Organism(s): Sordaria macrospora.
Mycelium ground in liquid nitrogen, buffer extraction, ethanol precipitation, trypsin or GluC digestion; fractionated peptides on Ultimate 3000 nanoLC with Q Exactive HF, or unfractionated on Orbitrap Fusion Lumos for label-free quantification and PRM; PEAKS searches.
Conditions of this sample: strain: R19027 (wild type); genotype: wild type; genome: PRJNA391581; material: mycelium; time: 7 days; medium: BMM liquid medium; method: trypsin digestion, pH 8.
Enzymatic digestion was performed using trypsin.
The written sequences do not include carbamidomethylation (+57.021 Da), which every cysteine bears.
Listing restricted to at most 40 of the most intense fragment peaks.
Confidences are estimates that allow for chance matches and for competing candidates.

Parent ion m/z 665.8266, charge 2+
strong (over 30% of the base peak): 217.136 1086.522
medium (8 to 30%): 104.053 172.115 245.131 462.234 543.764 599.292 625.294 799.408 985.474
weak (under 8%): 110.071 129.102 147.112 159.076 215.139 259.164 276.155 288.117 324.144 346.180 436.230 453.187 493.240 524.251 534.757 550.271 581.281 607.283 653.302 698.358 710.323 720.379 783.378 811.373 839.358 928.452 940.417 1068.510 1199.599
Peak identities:
  147.112 y1 +K
  276.155 y2 +E
  462.234 y3 +W
  599.292 y4 +H
  698.358 y5 +V
  799.408 y6 +T
  928.452 y7 +E
  985.474 y8 +G
  493.240 y8 2+
  1086.522 y9 +T
  543.764 y9 2+
  1199.599 y10 +I
  245.131 b2 +MI
  346.180 b3 +T
  129.102 y1-H2O
  581.281 y4-H2O
  1068.510 y9-H2O
  534.757 y9-H2O 2+
  217.136 a2
  159.076 internal TG
  215.139 internal IT
  288.117 internal TGE
  324.144 internal HW
  453.187 internal HWE
  104.053 immonium M
  110.071 immonium H
Proposed sequence: MITGETVHWEK (high, 99%)
Modified residues: none
Error: -0.1 ppm
Bond coverage: 10 of 10
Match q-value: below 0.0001
Protein match: Fatty acid synthase subunit beta (SMACR_00840, A0A8S8ZKQ6)
Measured neutral mass: 1329.639 Da
Order taken from the database: none